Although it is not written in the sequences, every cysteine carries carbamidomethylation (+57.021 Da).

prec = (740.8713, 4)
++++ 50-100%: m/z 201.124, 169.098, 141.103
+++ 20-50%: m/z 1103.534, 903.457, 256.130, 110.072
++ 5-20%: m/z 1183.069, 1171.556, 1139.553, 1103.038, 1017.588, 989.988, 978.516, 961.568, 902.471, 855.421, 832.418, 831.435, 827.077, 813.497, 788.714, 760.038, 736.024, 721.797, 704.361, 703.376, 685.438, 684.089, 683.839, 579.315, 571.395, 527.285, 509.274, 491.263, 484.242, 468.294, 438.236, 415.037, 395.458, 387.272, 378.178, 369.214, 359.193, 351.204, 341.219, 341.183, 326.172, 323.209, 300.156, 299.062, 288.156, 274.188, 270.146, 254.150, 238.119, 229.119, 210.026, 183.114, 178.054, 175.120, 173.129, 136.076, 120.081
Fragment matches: 175.12 [y1 +R], 703.38 [y6], 832.42 [y7 +Q(deam)], 903.46 [y8 +A], 1171.56 [y10 +MH], 1103.53 [y20 2+], 736.02 [y20 3+], 788.71 [y22 3+ +SA], 855.42 [y24 3+ +SL], 683.84 [y26 4+ +PA], 229.12 [b2 +DL], 326.17 [b3 +P], 484.24 [b5 +AS], 579.32 [b6-H2O], 201.12 [a2], 238.12 [internal-PAS-H2O], 256.13 [internal-PAS], 270.15 [internal-SLS-H2O], 288.16 [internal-SLS], 359.19 [internal-ASLS], 369.21 [internal-LPAS], 527.29 [internal-PASLSA], 110.07 [immonium H], 684.09 [y26 4+ iso1]
Possible sequences:
1. DLPASLSAPMSAAHQLQAMHAQ(deam)SAELQR	40%
2. DLPASLSAPMSAAHQLQAMHAQSAELQ(deam)R	35%
3. DLPASLSAPMSAAHQLQAMHAQSAELQR via the M+1 peak	10%
Taxon: Homo sapiens

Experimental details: Organism(s): Homo sapiens. The sample: strain: U2OS; material: cells; method: Q Exactive HF; fraction: F3. Digest: trypsin. These are HCD spectra.